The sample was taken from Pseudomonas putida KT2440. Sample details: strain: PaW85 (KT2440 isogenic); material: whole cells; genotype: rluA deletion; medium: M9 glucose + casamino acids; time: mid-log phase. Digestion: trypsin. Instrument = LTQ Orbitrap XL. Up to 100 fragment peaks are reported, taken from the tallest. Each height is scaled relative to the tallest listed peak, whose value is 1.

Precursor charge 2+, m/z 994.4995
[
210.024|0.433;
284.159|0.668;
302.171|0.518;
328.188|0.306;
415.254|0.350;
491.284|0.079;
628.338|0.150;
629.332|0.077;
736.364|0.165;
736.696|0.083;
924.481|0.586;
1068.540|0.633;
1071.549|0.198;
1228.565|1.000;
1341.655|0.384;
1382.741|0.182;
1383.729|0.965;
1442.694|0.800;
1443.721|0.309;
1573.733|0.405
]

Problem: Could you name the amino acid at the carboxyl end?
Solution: Lysine [K].

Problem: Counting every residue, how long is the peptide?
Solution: Length: 19 residues.

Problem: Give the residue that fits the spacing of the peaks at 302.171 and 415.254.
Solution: The distance between the peaks is 113.083, which fits the residue mass of leucine or isoleucine (L/I), 113.084.

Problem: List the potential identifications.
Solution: STLLMTLC[Carbamidomethyl]GSPQAHSGSIK, probability 0.99

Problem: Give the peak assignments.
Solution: [(284.159, "b3-18"), (302.171, "b3"), (415.254, "b4"), (491.284, "y5"), (628.338, "y6"), (629.332, "b6-18"), (924.481, "y9"), (1068.540, "y11"), (1228.565, "y12"), (1341.655, "y13"), (1442.694, "y14"), (1573.733, "y15")]

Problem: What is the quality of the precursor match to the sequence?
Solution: Calculation gives m/z 994.5006, hence an error of -1.1 ppm.

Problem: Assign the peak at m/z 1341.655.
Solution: Ion y13 is the peak at m/z 1341.655: the last 13 residues (LCGSPQAHSGSIK), charge 1+.

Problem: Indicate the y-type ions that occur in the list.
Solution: y5, y6, y9, y11, y12, y13, y14 and y15.

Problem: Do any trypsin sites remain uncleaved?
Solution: None were missed.